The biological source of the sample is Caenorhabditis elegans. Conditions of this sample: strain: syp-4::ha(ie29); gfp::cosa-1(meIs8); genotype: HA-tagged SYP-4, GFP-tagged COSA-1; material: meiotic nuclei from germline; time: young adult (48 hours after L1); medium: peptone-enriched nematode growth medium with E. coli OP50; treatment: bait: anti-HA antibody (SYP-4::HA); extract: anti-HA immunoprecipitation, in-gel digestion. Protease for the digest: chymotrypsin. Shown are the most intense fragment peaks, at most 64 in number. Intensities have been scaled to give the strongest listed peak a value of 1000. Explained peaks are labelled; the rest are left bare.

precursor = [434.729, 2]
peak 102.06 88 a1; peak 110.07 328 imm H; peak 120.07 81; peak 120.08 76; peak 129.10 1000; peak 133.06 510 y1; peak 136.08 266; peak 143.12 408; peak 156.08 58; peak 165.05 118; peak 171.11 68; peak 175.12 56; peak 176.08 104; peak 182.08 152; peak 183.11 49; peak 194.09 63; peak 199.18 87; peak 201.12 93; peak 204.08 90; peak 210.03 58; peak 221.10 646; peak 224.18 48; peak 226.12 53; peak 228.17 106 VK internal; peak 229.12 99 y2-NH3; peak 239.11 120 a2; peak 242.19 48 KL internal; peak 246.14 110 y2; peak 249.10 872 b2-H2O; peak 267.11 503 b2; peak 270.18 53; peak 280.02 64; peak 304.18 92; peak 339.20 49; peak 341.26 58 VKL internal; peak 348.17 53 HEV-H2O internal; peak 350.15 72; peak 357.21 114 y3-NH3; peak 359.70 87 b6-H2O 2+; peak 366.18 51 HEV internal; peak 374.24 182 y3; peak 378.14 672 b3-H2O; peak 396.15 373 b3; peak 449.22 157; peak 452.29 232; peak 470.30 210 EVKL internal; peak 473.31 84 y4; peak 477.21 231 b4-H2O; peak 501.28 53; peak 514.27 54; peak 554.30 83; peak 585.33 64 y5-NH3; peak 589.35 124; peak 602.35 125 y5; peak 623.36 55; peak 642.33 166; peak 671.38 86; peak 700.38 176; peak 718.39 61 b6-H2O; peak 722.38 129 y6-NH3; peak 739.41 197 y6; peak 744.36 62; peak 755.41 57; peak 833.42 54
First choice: EHEVKLN [99%]
Modified residues: none
Chemical formula: C37H61N11O13
Cleavages seen: 6 of 6
Organism: Caenorhabditis elegans
Peptide ends: one end was not made by the enzyme
Residues whose order the peaks leave open: none